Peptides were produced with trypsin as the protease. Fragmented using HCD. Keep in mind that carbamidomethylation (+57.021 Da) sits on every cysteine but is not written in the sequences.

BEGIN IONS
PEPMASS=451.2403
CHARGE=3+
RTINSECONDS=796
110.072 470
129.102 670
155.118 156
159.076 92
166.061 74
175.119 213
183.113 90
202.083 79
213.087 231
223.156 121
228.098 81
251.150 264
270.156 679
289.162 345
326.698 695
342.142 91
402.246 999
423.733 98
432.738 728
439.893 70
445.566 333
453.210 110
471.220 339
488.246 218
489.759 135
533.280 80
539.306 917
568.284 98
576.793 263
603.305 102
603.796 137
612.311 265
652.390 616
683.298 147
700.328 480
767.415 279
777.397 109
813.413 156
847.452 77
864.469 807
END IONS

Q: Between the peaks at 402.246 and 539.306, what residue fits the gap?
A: The observed gap, 137.060, agrees with the residue mass of histidine (H), 137.059.

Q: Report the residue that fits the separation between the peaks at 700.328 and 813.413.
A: The match is leucine or isoleucine (L/I): gap 113.085, residue mass 113.084.

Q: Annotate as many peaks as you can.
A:
175.12	y1
289.16	y2
402.25	y3
539.31	y4
270.16	y4++
652.39	y5
326.70	y5++
767.42	y6
864.47	y7
432.74	y7++
489.76	y8++
533.28	y9++
576.79	y10++
612.31	y11++
488.25	b5
700.33	b7
813.41	b8
423.73	y7-H2O++
603.31	y11-H2O++
603.80	y11-NH3++
183.11	b2-NH3
471.22	b5-NH3
683.30	b7-NH3
445.57	p-NH3+++
159.08	int AS
202.08	int SN
213.09	int PD
223.16	int LH-CO
251.15	int LH
110.07	imm H

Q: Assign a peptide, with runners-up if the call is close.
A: KASSNPDLHLNR, firm, 99%

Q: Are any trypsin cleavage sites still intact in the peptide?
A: The sequence shows 1: after K1.

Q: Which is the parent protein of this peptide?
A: Tetratricopeptide repeat protein 5 (TTC5, Q8N0Z6), residues 219 to 230.

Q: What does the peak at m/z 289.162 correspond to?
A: m/z 289.162 = y2; the last 2 residues (NR), charge 1+.

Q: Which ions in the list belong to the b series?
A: b5, b7 and b8.